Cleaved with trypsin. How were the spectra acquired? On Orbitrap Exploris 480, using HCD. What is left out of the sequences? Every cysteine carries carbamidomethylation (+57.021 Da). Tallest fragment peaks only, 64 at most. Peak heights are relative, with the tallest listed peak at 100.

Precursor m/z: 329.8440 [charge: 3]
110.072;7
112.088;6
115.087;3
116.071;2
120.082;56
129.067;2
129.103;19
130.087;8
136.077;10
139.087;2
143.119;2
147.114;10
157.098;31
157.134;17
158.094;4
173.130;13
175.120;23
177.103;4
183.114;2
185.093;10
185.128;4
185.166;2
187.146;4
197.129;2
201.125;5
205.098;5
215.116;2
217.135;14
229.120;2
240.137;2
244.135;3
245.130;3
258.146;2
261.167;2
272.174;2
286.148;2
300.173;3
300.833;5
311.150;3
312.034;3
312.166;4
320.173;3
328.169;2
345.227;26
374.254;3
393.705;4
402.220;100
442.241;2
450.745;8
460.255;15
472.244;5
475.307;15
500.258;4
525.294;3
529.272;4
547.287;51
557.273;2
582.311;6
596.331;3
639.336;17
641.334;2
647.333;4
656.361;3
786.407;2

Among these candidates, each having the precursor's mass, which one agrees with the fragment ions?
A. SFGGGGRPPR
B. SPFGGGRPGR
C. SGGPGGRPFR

B, SPFGGGRPGR.

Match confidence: confident, 99%
Identified fragments: y8^2+ (402.220); immonium F (120.082); a2 (157.098); y1 (175.120); y7-NH3 (639.336); PF-CO internal (217.135); b2 (185.093); y9^2+ (450.745); immonium R-NH3 (112.088); y6-NH3 (582.311); FG internal (205.098); y9^3+ (300.833); y8-NH3^2+ (393.705); FG-CO internal (177.103); y1-NH3 (158.094); y3-NH3 (312.166); y6^2+ (300.173); y5-NH3 (525.294); PF internal (245.130); y7 (656.361); y7-NH3^2+ (320.173); y8-NH3 (786.407); y2-NH3 (215.116)